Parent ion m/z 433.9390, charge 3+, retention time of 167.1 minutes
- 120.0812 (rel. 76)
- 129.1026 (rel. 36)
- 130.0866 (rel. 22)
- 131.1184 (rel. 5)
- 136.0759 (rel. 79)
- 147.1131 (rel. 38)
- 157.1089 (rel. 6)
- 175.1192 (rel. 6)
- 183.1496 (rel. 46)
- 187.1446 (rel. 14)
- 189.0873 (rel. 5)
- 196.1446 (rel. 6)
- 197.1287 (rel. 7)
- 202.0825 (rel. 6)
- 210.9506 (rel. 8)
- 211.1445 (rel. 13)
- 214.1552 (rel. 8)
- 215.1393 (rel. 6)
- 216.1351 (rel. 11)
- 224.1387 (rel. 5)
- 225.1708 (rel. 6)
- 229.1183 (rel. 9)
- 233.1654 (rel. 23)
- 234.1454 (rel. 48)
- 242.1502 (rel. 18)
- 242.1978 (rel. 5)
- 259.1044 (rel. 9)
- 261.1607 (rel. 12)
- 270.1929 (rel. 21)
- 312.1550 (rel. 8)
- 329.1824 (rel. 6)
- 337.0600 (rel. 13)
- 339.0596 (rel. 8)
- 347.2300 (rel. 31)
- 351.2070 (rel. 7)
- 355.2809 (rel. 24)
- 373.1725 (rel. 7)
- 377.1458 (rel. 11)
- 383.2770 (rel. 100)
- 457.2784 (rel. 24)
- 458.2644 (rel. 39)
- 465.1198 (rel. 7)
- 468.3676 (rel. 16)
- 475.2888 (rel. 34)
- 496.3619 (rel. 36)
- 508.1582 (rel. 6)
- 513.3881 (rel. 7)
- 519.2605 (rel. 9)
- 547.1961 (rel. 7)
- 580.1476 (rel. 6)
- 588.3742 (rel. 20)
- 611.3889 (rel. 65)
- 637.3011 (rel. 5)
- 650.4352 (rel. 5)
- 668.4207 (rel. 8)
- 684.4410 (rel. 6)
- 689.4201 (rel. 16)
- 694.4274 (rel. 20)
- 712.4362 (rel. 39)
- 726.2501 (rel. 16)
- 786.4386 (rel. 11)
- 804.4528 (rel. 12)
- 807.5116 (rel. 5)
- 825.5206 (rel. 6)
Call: RLLLDTLQLSK, almost certain, 99%
Calculated monoisotopic mass: 1298.7922 Da
Backbone bonds with an ion: 9 of 10
Protein: Phosphatidylinositol 3,4,5-trisphosphate 5-phosphatase 2 (INPPL1, O15357)
Residues: 1248-1258
Order not fixed by the main ion series: R1-L2
Peak labels: 147.1131 y1, 234.1454 y2, 347.2300 y3, 475.2888 y4, 588.3742 y5, 689.4201 y6, 804.4528 y7, 270.1929 b2, 383.2770 b3, 496.3619 b4, 611.3889 b5, 712.4362 b6, 825.5206 b7, 129.1026 y1-18, 130.0866 y1-17, 216.1351 y2-18, 457.2784 y4-18, 458.2644 y4-17, 786.4386 y7-18, 694.4274 b6-18, 807.5116 b7-18, 242.1978 a2, 355.2809 a3, 468.3676 a4, 684.4410 a6, 187.1446 internal-TL-28, 197.1287 internal-TL-18, 214.1552 internal-LQ-28, 215.1393 internal-TL, 229.1183 internal-LD, 242.1502 internal-LQ, 329.1824 internal-QLS

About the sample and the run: The sample comes from Homo sapiens. The sample: strain: HEK293T; material: cells; method: Q Exactive, data-dependent MS/MS. The protease used was trypsin. Which fragmentation method? HCD.